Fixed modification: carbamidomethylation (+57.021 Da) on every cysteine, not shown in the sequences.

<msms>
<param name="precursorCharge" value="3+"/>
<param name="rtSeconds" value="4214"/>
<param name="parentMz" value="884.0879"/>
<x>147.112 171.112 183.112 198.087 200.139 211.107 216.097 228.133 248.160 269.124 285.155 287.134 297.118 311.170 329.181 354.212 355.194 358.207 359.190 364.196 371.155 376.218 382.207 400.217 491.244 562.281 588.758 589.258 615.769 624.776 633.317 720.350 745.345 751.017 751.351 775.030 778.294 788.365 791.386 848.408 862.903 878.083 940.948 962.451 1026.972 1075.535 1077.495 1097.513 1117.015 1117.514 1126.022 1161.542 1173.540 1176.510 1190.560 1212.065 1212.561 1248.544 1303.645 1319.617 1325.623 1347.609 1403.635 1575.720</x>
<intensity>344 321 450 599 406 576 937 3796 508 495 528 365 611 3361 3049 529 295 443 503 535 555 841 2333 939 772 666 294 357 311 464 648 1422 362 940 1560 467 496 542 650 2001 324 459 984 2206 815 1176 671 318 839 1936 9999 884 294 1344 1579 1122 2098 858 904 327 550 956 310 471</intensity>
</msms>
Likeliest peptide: INTAPTGDGVNDAVIDLNGASAADQTK + a sodium ion in place of a proton (+21.982 Da) (site open) [0.90]
Protein's organism: Nitrososphaera viennensis
Peak labels: y1+ 147.112, y2+ 248.160, y3+ 376.218, y4+ 491.244, y5+ 562.281, y6+ 633.317, y7+ 720.350, y8+ 791.386, y9+ 848.408, y10+ 962.451, y11+ 1075.535, y12+ 1190.560, y13+ 1303.645, y17++ 862.903, y19++ 940.948, y21++ 1026.972, y22++ 1077.495, y23++ 1126.022, y24++ 1161.542, y25++ 1212.065, b2+ 228.133, b3+ 329.181, b4+ 400.217, b13+ 1248.544, b14+ 1347.609, b16+ 1575.720, y3-H2O+ 358.207, y3-NH3+ 359.190, y12-NH3+ 1173.540, y23-H2O++ 1117.015, y23-NH3++ 1117.514, b2-NH3+ 211.107, b3-H2O+ 311.170, b4-H2O+ 382.207, a2+ 200.139, a14+ 1319.617, p-H2O+++ 878.083, p++ 1325.623, int AV 171.112, int NT-H2O 198.087, int NT 216.097, int NTA-H2O 269.124, int LNG 285.155, int NTA 287.134, int PTGD 371.155, y25++ isotope 1212.561

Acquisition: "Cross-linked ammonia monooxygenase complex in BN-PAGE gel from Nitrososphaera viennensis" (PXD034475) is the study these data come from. Sample from Nitrososphaera viennensis EN76. Recorded for this sample: strain: EN76; material: membrane protein complex (ammonia monooxygenase band); treatment: DSSO cross-linking; medium: freshwater medium with ammonium chloride and pyruvate, continuous culture; extract: DDM membrane extract, BN-PAGE band 7. The proteins were cleaved with trypsin. The mass spectrometer used was Q Exactive HF, with HCD as the fragmentation method.